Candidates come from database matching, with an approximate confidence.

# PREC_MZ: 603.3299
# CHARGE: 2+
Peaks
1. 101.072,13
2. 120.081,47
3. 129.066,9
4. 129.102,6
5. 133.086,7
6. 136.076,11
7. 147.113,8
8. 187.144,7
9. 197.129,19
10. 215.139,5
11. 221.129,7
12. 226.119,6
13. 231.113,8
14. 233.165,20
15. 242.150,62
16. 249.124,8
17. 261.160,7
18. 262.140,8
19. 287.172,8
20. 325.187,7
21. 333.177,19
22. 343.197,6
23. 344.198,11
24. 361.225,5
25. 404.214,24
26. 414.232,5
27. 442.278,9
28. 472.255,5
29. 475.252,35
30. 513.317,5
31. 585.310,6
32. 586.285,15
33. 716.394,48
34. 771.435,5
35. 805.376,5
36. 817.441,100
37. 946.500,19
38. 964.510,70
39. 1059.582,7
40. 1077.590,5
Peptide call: GALFTLQAAAS[Formyl]K (probable, 90%)
Modified residues: formylation on S11 | Elemental formula: C54H88N14O17 | Calculated mass: 1204.6452 Da | Explained intensity: 88% | Cleavages seen: 9 of 11 | Protein: Variant surface glycoprotein MITAT 1.2 (P26332) | Neutral mass: 1204.645 Da | Residues whose order the peaks leave open: G1-A2, L6-Q7
Peak assignments: 147.113 -> y1, 262.140 -> y2, 333.177 -> y3, 404.214 -> y4, 475.252 -> y5, 716.394 -> y7, 817.441 -> y8, 964.510 -> y9, 1077.590 -> y10, 129.066 -> b2, 242.150 -> b3, 129.102 -> y1-H2O, 586.285 -> y6-NH3, 946.500 -> y9-H2O, 1059.582 -> y10-H2O, 472.255 -> b5-H2O, 101.072 -> a2, 187.144 -> internal TL-CO, 197.129 -> internal TL-H2O, 215.139 -> internal TL, 221.129 -> internal FT-CO, 231.113 -> internal FT-H2O, 233.165 -> internal LF-CO, 249.124 -> internal FT, 261.160 -> internal LF, 325.187 -> internal TLQ-H2O, 343.197 -> internal TLQ, 414.232 -> internal TLQA, 120.081 -> F immonium

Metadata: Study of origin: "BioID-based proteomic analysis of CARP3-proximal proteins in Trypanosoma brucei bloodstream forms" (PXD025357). Sampled organism(s): Trypanosoma brucei. The proteins were cleaved with trypsin. The experiment used Q Exactive as its mass spectrometer. Charge deconvolution was applied to those fragments whose charge was readable.